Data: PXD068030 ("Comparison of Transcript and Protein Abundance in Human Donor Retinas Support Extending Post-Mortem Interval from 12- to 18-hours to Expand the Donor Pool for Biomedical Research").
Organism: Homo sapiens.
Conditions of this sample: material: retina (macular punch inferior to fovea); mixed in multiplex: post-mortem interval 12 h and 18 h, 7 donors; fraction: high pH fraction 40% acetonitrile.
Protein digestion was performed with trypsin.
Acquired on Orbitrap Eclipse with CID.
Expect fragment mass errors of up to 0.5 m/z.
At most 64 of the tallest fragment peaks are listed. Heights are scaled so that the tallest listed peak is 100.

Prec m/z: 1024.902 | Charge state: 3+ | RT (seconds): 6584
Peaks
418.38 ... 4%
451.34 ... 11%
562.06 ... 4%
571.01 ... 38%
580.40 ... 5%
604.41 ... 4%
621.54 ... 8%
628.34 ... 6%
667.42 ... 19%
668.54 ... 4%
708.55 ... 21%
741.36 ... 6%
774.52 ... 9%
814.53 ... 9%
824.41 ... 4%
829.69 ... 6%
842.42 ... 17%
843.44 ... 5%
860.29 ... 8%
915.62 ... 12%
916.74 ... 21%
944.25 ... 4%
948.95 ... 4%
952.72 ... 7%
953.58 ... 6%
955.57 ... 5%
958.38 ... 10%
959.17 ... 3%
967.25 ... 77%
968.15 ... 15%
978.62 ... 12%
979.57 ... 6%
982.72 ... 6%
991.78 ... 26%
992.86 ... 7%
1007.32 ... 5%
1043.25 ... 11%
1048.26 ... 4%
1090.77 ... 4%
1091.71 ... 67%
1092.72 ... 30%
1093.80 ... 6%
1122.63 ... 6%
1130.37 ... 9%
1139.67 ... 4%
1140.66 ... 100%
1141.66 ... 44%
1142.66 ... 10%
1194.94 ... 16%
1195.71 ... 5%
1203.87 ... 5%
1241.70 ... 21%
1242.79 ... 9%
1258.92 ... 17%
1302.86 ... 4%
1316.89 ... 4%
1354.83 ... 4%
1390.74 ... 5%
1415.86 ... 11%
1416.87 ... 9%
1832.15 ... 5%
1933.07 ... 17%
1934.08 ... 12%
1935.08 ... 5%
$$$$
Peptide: [TMTpro]-IWGLGFLPQVSTDLTPQTFSEK[TMTpro]
Estimated probability: 0.99
Explained intensity: 80%
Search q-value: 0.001
Protein match: DnaJ homolog subfamily C member 10 (DNAJC10, Q8IXB1)
Protein positions: 662-683
Measured neutral mass: 3071.684 Da
Stretches of unproven order: G3-L4, G5-F6, P8-Q9, S11-D13, P16-Q17
Annotation: 418.38: b1, 451.34: y1, 571.01: y7^2, 580.40: y2, 604.41: b2, 621.54: y8^2, 667.42: y3, 668.54: y3+i, 708.55: b10^2, 774.52: b4, 814.53: y4, 829.69: y12^2, 860.29: b13^2, 915.62: y5, 916.74: b14^2, 967.25: b15^2, 978.62: b6, 979.57: b6+i, 982.72: y15-H2O^2, 991.78: y15^2, 1048.26: y16^2, 1091.71: b7, 1092.72: b7+i, 1122.63: y7-H2O, 1130.37: b18^2, 1140.66: y7, 1141.66: y7+i, 1194.94: b19-H2O^2, 1203.87: b19^2, 1241.70: y8, 1242.79: y8+i, 1302.86: b21-H2O^2, 1316.89: b9, 1354.83: y9, 1415.86: b10, 1416.87: b10+i, 1832.15: b14, 1933.07: b15, 1934.08: b15+i